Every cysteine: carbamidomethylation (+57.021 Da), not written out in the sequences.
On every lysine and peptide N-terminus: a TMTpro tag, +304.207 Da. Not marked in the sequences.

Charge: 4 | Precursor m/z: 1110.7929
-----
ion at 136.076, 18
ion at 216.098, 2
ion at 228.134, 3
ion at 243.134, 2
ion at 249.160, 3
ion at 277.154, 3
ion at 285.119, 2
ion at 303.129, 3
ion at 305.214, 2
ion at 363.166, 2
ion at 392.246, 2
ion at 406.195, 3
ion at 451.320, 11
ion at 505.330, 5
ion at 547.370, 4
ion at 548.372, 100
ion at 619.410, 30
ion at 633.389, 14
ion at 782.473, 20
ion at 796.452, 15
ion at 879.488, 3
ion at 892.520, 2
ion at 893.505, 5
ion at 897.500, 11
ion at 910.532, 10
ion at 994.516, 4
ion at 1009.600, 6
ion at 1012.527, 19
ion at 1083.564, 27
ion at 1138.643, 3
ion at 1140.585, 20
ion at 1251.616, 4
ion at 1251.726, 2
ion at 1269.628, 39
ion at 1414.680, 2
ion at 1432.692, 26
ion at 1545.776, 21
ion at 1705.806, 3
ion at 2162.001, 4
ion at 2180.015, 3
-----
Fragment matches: 136.08: imm Y, 216.10: int NT, 228.13: int VQ, 243.13: int LE, 249.16: int YI-CO, 277.15: int YI, 285.12: int SNT-H2O, 303.13: int SNT, 305.21: tag ion, 363.17: int QYA, 392.25: b1, 406.20: int EYI, 451.32: y1, 505.33: b2, 548.37: y2, 619.41: y3, 633.39: b3, 782.47: y4, 796.45: b4, 879.49: b5-H2O, 893.51: y5-NH3, 897.50: b5, 910.53: y5, 994.52: b6-H2O, 1009.60: y6, 1012.53: b6, 1083.56: b7, 1138.64: y7, 1140.59: b8, 1251.62: b9-H2O, 1251.73: y8, 1269.63: b9, 1414.68: b10-H2O, 1432.69: b10, 1545.78: b11, 1705.81: b12, 2162.00: b17-H2O, 2180.02: b17
Leading candidate: SIQYTDAGEYICTASNTIGQDSQSMYLEVQYAPK (almost certain, 99%)
Elemental formula: C181[13C]14H301N43[15N]4O66S2; Monoisotopic mass: 4439.1434 Da; Precursor error: -0.2 ppm; Explained intensity: 99%; Protein: Neural cell adhesion molecule 1 (Ncam1, P13596); Organism: Rattus norvegicus

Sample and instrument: Sample from Rattus norvegicus. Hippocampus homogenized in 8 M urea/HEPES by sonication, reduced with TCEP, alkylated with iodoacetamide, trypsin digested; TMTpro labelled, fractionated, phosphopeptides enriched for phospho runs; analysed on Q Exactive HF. The sample: material: hippocampus; time: young adult (8 weeks old at start); tmt mix: ethanol gavage and water gavage rats; fraction: 22. Proteolysis was carried out with trypsin. The spectra were recorded on Q Exactive HF.